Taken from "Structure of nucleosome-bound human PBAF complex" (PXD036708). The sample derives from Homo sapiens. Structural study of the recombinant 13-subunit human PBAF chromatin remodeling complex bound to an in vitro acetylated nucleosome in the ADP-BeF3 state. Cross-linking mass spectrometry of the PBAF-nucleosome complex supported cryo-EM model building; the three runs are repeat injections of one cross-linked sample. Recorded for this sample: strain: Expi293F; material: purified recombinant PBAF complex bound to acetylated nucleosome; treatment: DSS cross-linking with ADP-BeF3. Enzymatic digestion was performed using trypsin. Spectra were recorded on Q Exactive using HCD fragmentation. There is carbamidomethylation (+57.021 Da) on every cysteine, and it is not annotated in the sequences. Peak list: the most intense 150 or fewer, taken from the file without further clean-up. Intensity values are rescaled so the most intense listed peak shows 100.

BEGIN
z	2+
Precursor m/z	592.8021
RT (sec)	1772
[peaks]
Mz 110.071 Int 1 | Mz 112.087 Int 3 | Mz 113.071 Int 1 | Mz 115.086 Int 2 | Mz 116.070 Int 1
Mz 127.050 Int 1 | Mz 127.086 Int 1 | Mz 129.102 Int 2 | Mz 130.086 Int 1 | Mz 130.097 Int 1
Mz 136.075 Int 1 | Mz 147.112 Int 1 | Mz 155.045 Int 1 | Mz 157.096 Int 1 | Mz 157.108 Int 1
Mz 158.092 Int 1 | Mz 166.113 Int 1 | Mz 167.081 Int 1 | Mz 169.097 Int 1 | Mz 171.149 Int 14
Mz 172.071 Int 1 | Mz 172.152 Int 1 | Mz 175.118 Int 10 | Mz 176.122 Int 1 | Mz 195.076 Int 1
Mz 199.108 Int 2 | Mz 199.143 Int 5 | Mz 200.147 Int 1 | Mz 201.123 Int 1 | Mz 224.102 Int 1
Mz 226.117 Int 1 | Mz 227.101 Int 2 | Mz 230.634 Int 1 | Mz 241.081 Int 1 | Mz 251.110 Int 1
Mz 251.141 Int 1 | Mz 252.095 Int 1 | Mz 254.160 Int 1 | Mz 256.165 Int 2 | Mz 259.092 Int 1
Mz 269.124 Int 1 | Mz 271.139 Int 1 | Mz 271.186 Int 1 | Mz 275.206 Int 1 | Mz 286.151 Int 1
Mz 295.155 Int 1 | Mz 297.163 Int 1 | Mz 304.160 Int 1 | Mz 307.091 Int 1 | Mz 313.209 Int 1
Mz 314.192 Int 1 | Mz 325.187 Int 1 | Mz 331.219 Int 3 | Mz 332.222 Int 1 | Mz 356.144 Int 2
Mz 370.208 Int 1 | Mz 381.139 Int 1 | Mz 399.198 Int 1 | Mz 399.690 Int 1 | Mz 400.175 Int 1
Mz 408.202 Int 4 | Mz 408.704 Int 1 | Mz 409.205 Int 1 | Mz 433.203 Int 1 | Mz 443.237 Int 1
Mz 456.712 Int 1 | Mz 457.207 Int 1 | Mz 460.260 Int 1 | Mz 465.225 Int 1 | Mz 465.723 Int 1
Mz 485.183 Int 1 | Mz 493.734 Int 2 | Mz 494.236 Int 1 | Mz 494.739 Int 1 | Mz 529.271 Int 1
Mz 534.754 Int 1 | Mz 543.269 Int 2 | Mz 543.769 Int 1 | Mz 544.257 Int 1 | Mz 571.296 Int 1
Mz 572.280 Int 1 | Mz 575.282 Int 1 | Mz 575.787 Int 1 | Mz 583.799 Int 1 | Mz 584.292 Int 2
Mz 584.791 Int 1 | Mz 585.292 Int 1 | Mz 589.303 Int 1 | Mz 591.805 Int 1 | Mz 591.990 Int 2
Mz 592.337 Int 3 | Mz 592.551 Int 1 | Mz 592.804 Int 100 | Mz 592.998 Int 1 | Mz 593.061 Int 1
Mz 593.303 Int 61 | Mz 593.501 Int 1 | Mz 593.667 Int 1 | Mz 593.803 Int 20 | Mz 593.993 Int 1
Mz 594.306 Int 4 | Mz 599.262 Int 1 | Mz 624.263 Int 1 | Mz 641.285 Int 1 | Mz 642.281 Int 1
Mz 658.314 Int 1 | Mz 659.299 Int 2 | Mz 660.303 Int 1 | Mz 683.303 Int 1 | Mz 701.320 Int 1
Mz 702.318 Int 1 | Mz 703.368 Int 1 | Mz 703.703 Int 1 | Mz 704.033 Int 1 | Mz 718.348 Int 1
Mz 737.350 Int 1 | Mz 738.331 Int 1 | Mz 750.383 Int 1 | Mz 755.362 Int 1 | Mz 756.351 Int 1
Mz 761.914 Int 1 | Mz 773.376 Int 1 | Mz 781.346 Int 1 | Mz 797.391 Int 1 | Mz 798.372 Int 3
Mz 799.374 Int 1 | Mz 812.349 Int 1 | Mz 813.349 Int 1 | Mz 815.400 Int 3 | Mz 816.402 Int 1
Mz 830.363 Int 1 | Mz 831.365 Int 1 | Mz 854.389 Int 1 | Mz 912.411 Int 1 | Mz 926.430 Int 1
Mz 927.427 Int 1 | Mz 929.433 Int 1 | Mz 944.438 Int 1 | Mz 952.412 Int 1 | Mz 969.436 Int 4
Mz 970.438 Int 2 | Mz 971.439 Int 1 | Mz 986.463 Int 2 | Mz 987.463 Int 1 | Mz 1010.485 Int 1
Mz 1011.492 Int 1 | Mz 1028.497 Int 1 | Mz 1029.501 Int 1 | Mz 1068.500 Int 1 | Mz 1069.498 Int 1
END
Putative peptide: VVGNPEEERR
P(correct): 0.99
Mods: none | Share of listed intensity explained: 86% | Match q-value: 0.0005 | From protein: SWI/SNF-related matrix-associated actin-dependent regulator of chromatin subfamily D member 1 (SMARCD1, Q96GM5) | Location: 469-478 | Protein's organism: Homo sapiens | Precursor neutral mass: 1183.590 Da | Cleavage: one end was not made by the enzyme
Peak labels: 112.09: imm R-NH3, 129.10: int(VG-CO), 157.10: int(VG), 157.11: y1-H2O, 158.09: y1-NH3, 171.15: a2, 172.07: int(GN), 172.15: a2 iso1, 175.12: y1, 176.12: y1 iso1, 199.11: int(PE-CO), 199.14: b2, 200.15: b2 iso1, 227.10: int(PE), 241.08: int(EE-H2O), 256.17: b3, 259.09: int(EE), 269.12: int(GNP), 271.14: int(VGN), 286.15: int(ER), 313.21: y2-H2O, 314.19: y2-NH3, 331.22: y2, 332.22: y2 iso1, 356.14: int(PEE), 370.21: b4, 399.20: y6-H2O²⁺, 399.69: y6-NH3²⁺, 408.20: y6²⁺, 408.70: y6²⁺ iso1, 409.21: y6²⁺ iso2, 443.24: y3-NH3, 456.71: y7-NH3²⁺, 460.26: y3, 465.23: y7²⁺, 465.72: y7²⁺ iso1, 485.18: int(PEEE), 493.73: y8²⁺, 494.24: y8²⁺ iso1, 494.74: y8²⁺ iso2, 534.75: y9-NH3²⁺, 543.27: y9²⁺, 543.77: y9²⁺ iso1, 571.30: y4-H2O, 572.28: y4-NH3, 583.80: prec-H2O²⁺, 584.29: prec-NH3²⁺, 584.79: prec-NH3²⁺ iso1, 585.29: prec-NH3²⁺ iso2, 589.30: y4, 592.80: prec²⁺, 593.30: prec²⁺ iso1, 593.80: prec²⁺ iso2, 594.31: prec²⁺ iso3, 641.29: int(PEEER), 701.32: y5-NH3, 702.32: y5-NH3 iso1, 718.35: y5, 797.39: y6-H2O, 798.37: y6-NH3, 799.37: y6-NH3 iso1, 815.40: y6, 816.40: y6 iso1, 854.39: b8, 912.41: y7-NH3, 929.43: y7, 969.44: y8-NH3, 970.44: y8-NH3 iso1, 971.44: y8-NH3 iso2, 986.46: y8, 987.46: y8 iso1, 1010.49: b9, 1011.49: b9 iso1, 1068.50: y9-NH3, 1069.50: y9-NH3 iso1